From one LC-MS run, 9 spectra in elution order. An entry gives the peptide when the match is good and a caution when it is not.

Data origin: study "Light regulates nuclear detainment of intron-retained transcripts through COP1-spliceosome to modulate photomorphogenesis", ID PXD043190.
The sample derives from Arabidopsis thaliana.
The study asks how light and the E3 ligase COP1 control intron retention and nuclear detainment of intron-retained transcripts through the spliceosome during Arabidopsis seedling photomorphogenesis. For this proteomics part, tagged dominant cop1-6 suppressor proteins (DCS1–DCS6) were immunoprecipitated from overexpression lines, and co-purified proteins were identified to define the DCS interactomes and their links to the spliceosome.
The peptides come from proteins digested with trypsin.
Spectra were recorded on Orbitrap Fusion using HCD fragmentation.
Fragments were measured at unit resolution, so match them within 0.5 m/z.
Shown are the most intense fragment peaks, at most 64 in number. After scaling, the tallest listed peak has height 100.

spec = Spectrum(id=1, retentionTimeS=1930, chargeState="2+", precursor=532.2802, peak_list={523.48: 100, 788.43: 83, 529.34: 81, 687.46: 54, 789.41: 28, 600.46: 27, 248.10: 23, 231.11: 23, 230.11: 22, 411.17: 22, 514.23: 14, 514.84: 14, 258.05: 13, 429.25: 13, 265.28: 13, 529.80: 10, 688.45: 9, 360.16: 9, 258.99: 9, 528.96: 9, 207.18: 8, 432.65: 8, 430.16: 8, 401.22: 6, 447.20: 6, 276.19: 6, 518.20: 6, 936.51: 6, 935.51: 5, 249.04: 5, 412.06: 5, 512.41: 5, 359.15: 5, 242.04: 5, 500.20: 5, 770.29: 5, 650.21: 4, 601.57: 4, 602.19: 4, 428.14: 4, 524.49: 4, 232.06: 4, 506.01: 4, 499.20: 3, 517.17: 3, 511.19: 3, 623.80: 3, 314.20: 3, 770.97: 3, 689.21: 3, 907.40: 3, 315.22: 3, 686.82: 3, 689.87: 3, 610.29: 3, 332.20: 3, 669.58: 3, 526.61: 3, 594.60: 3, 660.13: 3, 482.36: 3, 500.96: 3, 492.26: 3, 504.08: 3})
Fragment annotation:
523.48	parent-H2O(2+)
788.43	y8
529.34	y5
687.46	y7
789.41	y8 iso1
600.46	y6
248.10	a2
258.05	b2-H2O
265.28	y5(2+)
688.45	y7 iso1
360.16	b3-NH3
447.20	b4-NH3
276.19	b2
518.20	b5-NH3
935.51	y9
512.41	y5-NH3
359.15	b3-H2O
601.57	y6 iso1
Matches:
* QFTSAPSAVR (confidence 99%)
Modified residues: none
Elemental formula: C46H74N14O15
Backbone bonds with an ion: 5 of 9
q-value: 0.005
Neutral mass: 1062.546 Da
Cleavage: one end was not made by the enzyme

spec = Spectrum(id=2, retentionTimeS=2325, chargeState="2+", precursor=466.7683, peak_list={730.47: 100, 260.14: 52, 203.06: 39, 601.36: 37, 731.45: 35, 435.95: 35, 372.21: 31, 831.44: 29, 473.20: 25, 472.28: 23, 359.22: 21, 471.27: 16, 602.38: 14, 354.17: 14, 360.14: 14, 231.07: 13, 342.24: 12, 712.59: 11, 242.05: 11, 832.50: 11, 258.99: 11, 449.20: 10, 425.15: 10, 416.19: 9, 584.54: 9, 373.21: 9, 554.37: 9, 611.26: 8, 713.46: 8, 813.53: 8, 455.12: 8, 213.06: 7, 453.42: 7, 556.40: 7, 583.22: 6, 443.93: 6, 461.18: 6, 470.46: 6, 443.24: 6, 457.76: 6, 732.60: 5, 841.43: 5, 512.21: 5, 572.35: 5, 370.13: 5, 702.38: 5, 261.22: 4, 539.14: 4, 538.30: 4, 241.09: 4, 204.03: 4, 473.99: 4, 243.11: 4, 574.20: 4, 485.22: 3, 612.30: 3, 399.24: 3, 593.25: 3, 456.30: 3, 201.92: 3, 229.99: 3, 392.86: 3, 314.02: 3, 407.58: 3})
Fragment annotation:
730.47	y6
260.14	y2
203.06	b2
601.36	y5
731.45	y6 iso1
831.44	y7
472.28	y4
359.22	y3
602.38	y5 iso1
342.24	y3-NH3
832.50	y7 iso1
416.19	y7(2+)
813.53	y7-H2O
461.18	b4
443.24	b4-H2O
457.76	parent-H2O(2+)
574.20	b5
314.02	b3-H2O
Matches:
* TTEELVLK (confidence 99%)
Modified residues: none
Elemental formula: C41H73N9O15
Backbone bonds with an ion: 6 of 7
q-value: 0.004
Neutral mass: 931.522 Da
Cleavage: one end was not made by the enzyme

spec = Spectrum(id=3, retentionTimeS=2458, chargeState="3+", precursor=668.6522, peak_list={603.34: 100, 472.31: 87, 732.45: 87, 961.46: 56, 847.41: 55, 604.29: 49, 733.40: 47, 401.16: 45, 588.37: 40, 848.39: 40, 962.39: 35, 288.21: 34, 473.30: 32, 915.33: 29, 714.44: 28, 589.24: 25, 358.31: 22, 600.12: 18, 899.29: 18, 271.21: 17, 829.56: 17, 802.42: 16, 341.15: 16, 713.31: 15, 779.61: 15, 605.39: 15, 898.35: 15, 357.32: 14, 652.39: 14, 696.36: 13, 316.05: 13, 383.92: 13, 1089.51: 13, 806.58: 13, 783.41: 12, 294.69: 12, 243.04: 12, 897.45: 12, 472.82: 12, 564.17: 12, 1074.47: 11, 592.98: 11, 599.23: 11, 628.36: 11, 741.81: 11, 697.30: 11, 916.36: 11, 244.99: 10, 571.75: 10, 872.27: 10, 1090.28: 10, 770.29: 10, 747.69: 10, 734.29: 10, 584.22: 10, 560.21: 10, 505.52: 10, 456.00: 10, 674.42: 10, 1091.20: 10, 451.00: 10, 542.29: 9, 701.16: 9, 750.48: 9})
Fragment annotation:
603.34	y5
472.31	y4
732.45	y6
961.46	y8
847.41	y7
604.29	y5 iso1
733.40	y6 iso1
401.16	y3 or b7(2+)
962.39	y8 iso1
288.21	y2
915.33	b8 or b16(2+)
802.42	b14(2+)
713.31	b6
357.32	b6(2+) or b3
1089.51	y9
599.23	b5
Matches:
* LKDNQNSDQNDEMALIR (confidence 99%)
Modified residues: none
Elemental formula: C80H134N26O32S
Backbone bonds with an ion: 10 of 16
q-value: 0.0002
Neutral mass: 2002.935 Da
Cleavage: one end was not made by the enzyme

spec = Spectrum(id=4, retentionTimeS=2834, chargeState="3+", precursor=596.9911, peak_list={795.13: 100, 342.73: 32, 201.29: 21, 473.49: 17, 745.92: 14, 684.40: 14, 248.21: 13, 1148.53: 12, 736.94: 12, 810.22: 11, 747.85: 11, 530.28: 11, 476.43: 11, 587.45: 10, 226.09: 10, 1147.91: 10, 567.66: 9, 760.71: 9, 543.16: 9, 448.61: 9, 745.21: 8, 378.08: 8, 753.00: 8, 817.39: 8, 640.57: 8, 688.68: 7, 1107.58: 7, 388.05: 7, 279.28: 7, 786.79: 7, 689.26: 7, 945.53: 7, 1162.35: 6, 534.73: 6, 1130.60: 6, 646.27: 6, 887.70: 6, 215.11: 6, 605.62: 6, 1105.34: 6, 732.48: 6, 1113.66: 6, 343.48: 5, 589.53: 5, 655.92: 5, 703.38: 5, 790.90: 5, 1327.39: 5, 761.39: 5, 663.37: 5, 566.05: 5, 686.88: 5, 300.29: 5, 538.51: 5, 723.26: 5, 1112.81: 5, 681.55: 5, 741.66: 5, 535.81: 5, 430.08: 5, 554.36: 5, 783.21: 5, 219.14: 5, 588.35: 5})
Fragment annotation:
795.13	y14(2+)
201.29	b2
473.49	y8(2+)
684.40	y6-H2O
248.21	y2
476.43	y4
1147.91	y10
543.16	b5
817.39	y7
688.68	y12(2+)
945.53	y8
589.53	y5
300.29	b3
Matches:
* TVVNEVSDKDLIVETK (confidence 99%)
Modified residues: none
Elemental formula: C77H133N19O29
Backbone bonds with an ion: 10 of 15
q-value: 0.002
Neutral mass: 1787.951 Da
Cleavage: one end was not made by the enzyme

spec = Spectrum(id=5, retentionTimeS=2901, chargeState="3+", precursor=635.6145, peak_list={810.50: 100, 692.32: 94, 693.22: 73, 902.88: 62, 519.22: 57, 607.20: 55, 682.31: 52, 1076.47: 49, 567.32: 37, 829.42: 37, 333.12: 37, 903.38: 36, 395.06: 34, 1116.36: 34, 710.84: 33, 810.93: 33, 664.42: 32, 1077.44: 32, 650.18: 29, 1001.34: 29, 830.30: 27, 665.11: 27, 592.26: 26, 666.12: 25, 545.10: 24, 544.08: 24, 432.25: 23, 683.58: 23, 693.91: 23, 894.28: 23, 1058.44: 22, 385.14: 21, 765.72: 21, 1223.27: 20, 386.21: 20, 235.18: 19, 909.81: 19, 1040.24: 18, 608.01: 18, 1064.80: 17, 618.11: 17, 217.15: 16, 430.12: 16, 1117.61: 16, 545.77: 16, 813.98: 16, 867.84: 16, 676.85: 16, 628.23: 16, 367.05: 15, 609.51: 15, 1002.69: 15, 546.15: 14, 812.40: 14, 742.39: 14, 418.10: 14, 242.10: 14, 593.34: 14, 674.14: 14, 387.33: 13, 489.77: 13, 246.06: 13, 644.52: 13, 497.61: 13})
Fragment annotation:
692.32	b6
519.22	y5
607.20	y11(2+)
682.31	y6
1076.47	b10
829.42	y7
395.06	b7(2+)
1116.36	y10
1077.44	b10 iso1
1001.34	y9
545.10	b5
432.25	y4
693.91	b12(2+)
765.72	b14(2+)
1223.27	b11
909.81	y16(2+)
812.40	y7-NH3
242.10	b3-H2O
246.06	y2
Matches:
* SGDREFPN(+0.98)GDFYSGEVK (confidence 90%)
Modified residues: deamidation on N8
Elemental formula: C83H117N21O31
Backbone bonds with an ion: 11 of 16
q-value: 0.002
Neutral mass: 1903.822 Da

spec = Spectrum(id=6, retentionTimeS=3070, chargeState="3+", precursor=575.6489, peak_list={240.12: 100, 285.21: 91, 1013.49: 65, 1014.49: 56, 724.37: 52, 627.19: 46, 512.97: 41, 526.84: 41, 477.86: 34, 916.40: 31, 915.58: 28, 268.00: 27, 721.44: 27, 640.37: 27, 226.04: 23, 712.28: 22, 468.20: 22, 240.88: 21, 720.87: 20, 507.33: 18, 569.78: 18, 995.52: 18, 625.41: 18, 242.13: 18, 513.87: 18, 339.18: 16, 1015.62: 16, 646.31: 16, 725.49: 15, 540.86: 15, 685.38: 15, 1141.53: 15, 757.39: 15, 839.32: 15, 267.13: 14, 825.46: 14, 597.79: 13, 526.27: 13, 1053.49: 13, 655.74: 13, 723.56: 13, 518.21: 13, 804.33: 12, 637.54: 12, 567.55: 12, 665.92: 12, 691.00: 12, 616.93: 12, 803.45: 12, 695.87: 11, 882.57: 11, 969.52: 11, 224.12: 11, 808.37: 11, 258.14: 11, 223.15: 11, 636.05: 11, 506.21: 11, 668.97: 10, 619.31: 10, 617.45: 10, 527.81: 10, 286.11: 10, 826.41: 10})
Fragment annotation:
285.21	b3
1013.49	y9
916.40	y8
268.00	b3-NH3
640.37	y6
712.28	b7
720.87	y13(2+)
507.33	y9(2+)
569.78	parent-H2O(3+)
339.18	b4-NH3
685.38	y12(2+)
1141.53	y10
267.13	b3-H2O
526.27	y5
803.45	y7
636.05	y11(2+)
668.97	b12(2+)
Matches:
* NGIAVEKPIYNHVTGL (confidence 99%)
Modified residues: none
Elemental formula: C78H125N21O23
Backbone bonds with an ion: 10 of 15
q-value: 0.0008
Neutral mass: 1723.925 Da
Cleavage: one end was not made by the enzyme

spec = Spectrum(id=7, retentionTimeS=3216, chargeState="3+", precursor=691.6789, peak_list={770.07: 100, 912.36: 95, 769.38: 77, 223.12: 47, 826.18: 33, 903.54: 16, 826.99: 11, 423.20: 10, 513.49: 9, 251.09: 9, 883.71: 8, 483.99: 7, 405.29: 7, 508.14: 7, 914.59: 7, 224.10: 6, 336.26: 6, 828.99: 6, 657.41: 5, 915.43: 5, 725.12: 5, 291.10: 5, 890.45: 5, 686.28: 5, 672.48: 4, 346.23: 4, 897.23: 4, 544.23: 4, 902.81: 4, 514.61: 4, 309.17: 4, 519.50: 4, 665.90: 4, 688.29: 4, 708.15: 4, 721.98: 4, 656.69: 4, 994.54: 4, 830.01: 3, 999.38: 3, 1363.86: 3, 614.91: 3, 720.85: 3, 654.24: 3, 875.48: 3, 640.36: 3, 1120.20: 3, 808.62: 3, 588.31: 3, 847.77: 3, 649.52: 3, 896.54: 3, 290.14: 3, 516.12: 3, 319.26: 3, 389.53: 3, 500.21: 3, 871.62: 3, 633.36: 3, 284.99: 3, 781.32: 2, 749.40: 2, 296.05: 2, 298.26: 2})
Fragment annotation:
912.36	y16(2+)
769.38	y13(2+)
223.12	a2
826.18	y14(2+)
423.20	b4
513.49	y13(3+)
251.09	b2
883.71	y15(2+) or b16-H2O(2+)
914.59	y8
915.43	y8 iso1
688.29	y6
720.85	y12(2+)
875.48	b8
896.54	y8-H2O
500.21	y4
633.36	b6
Matches:
* SYGDLPELQRPETSPLDR (confidence 99%)
Modified residues: none
Elemental formula: C89H141N25O32
Backbone bonds with an ion: 8 of 17
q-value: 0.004
Neutral mass: 2072.015 Da
Cleavage: one end was not made by the enzyme

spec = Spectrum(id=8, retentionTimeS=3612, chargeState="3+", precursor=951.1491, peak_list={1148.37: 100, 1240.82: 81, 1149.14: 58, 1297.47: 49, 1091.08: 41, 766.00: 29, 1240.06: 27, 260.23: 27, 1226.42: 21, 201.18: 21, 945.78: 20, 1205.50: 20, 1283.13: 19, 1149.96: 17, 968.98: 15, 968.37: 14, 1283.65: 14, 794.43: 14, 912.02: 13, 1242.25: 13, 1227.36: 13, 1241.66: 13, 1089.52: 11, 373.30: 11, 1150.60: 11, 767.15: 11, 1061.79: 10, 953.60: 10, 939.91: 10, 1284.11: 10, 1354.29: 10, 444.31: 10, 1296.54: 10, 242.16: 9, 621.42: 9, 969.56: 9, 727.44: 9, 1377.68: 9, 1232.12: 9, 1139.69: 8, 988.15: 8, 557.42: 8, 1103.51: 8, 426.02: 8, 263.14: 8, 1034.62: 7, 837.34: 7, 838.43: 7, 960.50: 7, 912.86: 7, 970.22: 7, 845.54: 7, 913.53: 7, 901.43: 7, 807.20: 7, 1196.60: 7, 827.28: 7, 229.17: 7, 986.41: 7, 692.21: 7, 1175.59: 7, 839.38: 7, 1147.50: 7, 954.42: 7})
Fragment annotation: no assignments
Matches: unidentified
Neutral mass: 2850.425 Da

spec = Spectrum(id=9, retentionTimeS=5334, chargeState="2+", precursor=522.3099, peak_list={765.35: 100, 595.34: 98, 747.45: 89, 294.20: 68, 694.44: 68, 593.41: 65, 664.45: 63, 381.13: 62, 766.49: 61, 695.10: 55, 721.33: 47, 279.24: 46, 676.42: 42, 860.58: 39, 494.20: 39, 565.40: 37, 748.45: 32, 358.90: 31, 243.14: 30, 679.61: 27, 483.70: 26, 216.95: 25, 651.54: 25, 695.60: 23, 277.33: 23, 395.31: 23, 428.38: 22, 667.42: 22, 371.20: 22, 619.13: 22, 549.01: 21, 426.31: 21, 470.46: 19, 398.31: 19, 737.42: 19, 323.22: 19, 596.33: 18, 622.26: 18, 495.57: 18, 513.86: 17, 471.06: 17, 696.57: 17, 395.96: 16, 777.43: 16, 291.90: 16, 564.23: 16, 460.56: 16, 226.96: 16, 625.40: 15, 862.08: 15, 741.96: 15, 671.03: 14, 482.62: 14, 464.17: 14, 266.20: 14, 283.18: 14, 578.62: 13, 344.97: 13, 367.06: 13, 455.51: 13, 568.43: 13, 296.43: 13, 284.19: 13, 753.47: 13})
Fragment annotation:
765.35	b8
595.34	b6
747.45	b8-H2O
694.44	b7
766.49	b8 iso1
279.24	y2
676.42	b7-H2O
748.45	y7
395.31	b4
596.33	b6 iso1
464.17	b5-H2O
Matches:
* TPPVSLVALF (confidence 99%)
Modified residues: none
Elemental formula: C51H82N10O13
Backbone bonds with an ion: 5 of 9
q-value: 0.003
Neutral mass: 1042.605 Da
Cleavage: one end was not made by the enzyme